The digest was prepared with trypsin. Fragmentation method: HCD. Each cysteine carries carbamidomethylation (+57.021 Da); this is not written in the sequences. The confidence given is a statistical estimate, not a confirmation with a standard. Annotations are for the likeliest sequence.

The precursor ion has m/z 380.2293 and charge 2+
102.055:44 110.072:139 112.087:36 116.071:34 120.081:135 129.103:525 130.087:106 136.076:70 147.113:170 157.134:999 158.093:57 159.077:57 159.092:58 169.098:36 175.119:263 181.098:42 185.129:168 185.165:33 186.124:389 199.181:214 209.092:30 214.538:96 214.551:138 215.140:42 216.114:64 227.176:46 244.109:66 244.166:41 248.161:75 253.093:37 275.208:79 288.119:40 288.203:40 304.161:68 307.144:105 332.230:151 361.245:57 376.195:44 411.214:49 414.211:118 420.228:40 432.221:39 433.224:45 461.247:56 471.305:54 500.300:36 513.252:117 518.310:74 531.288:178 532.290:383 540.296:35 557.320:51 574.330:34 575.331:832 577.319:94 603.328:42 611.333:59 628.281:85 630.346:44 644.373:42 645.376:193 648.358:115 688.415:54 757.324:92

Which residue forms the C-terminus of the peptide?
It is lysine (K).

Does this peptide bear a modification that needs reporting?
No, none to report.

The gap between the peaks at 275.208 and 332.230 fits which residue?
The gap is 57.022, which matches glycine (G), residue mass 57.021.

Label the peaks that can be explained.
147.113 y1+, 275.208 y2+, 332.230 y3+, 518.310 y4+, 575.331 y5+, 688.415 y6+, 185.129 b2+, 129.103 y1-H2O+, 130.087 y1-NH3+, 500.300 y4-H2O+, 157.134 a2+, 159.092 imm(W)

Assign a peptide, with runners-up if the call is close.
  AIGWGKK (confidence 99%)

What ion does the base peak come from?
m/z 157.134, ion a2+, the first 2 residues (AI), charge 1+, minus CO.

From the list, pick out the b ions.
b2.